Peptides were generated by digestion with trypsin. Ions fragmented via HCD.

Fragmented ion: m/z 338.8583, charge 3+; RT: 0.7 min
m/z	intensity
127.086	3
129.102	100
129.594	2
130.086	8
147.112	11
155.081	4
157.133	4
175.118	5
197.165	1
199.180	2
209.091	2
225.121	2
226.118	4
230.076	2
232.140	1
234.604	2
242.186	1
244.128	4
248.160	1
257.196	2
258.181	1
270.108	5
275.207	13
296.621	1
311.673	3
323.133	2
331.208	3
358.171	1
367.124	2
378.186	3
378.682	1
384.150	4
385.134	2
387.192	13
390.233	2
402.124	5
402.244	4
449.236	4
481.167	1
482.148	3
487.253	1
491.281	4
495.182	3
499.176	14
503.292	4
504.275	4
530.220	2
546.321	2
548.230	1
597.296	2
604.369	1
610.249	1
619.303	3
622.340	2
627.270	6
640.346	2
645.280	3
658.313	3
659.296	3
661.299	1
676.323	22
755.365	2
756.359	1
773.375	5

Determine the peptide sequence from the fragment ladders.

Given a precursor m/z of 338.8583 and a charge of 3+, the neutral mass equals 1013.553 Da.

y series, reading in from the C-terminus, initial value water plus a proton (19.018):
y1 147.112: +128.094 = K
y2 275.207: +128.095 = K
y3 390.233: +115.026 = D
y4 504.275: +114.042 = N
y5 619.303: +115.028 = D
y6 676.323: +57.020 = G
y7 773.375: +97.052 = P
MH+ exceeds the last y ion by 241.19, corresponding to a mass that would fit K + L/I

So far the sequence reads <241.19>PGDNDKK, with masses in place of the unread parts.

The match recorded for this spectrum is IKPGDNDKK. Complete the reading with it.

IK weighs 241.179, for the gap of 241.19.
Calculated mass 1013.551 Da; observed 1013.553 Da.

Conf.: high
Fragment annotation: 129.102 [y1-H2O], 129.594 [y2-NH3^2+], 130.086 [y1-NH3], 147.112 [y1], 242.186 [b2], 244.128 [y4-NH3^2+], 257.196 [y2-H2O], 258.181 [y2-NH3], 270.108 [int. PGD], 275.207 [y2], 358.171 [int. NDK], 378.186 [y7-H2O^2+], 378.682 [y7-NH3^2+], 384.150 [int. PGDN], 387.192 [y7^2+], 390.233 [y3], 402.124 [int. GDND], 487.253 [y4-NH3], 499.176 [int. PGDND], 504.275 [y4], 619.303 [y5], 627.270 [int. PGDNDK], 658.313 [y6-H2O], 659.296 [y6-NH3], 676.323 [y6], 755.365 [y7-H2O], 773.375 [y7]